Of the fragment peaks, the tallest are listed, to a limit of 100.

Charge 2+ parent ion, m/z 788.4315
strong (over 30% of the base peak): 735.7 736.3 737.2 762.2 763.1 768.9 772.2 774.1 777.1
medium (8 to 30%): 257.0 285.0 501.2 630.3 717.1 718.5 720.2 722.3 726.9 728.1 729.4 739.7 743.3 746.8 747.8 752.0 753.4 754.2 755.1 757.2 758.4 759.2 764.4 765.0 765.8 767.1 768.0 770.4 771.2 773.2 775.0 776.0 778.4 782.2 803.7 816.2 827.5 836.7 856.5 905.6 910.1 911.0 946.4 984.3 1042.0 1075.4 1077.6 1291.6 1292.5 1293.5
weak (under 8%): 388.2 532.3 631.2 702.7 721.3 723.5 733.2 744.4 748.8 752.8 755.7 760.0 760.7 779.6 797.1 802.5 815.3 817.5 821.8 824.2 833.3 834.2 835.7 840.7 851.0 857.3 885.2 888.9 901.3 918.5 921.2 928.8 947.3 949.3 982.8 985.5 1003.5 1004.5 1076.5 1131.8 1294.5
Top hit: [+57.0215]-NIC[+57.0215]QFLIEIGLAK
Confidence in the match: weak
Measured neutral mass: 1574.848 Da
Assignments:
m/z 388.2: y4
m/z 501.2: y5 +I
m/z 630.3: y6 +E
m/z 743.3: y7 +I
m/z 856.5: y8 +L
m/z 1131.8: y10 +QF
m/z 1291.6: y11 +C[+57.0215]
m/z 285.0: b2 +[+57.0215]-NI
m/z 720.2: b5 +C[+57.0215]QF
m/z 833.3: b6 +L
m/z 946.4: b7 +I
m/z 1075.4: b8 +E
m/z 985.5: y9-H2O
m/z 815.3: b6-H2O
m/z 257.0: a2
m/z 918.5: a7
m/z 631.2: y6 isotope
m/z 721.3: b5 isotope
m/z 744.4: y7 isotope
m/z 857.3: y8 isotope
m/z 947.3: b7 isotope
m/z 1076.5: b8 isotope
m/z 1292.5: y11 isotope

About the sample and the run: Experimental condition: material: liver. For digestion, trypsin was used. Fragmented using CID. Fragment m/z values are accurate only to about 0.5.